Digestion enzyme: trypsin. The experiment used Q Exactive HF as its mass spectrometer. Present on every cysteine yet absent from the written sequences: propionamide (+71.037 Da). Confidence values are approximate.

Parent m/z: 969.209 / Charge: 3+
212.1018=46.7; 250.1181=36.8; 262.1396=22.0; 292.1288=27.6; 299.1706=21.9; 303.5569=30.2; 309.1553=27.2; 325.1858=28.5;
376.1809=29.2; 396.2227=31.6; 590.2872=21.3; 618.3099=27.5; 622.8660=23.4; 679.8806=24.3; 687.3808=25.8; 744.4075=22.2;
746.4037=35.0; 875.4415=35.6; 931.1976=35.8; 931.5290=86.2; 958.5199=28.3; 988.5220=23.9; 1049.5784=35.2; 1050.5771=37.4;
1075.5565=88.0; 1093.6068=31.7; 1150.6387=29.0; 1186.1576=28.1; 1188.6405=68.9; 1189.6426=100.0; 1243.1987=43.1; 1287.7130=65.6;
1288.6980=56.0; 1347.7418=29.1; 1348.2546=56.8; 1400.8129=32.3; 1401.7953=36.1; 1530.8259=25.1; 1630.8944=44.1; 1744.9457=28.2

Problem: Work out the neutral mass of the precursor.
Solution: Multiplying (m/z − 1.00728) by 3 gives a neutral mass of 2904.605 Da.

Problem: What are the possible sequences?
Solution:
1) NPPINALSLELLTELVISLEKLENDK | 0.99

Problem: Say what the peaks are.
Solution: 262.1396 -> y2 | 376.1809 -> y3 | 618.3099 -> y5 | 746.4037 -> y6 | 875.4415 -> y7 | 988.5220 -> y8 | 1075.5565 -> y9 | 1188.6405 -> y10 | 1287.7130 -> y11 | 1400.8129 -> y12 | 1630.8944 -> y14 | 1093.6068 -> y19++ | 1347.7418 -> y24++ | 931.1976 -> y25+++ | 212.1018 -> b2 | 309.1553 -> b3 | 292.1288 -> b3-NH3 | 590.2872 -> b6-NH3 | 299.1706 -> internal-INA | 325.1858 -> internal-PIN | 396.2227 -> internal-PINA | 931.5290 -> y25+++ isotope | 1189.6426 -> y10 isotope | 1348.2546 -> y24++ isotope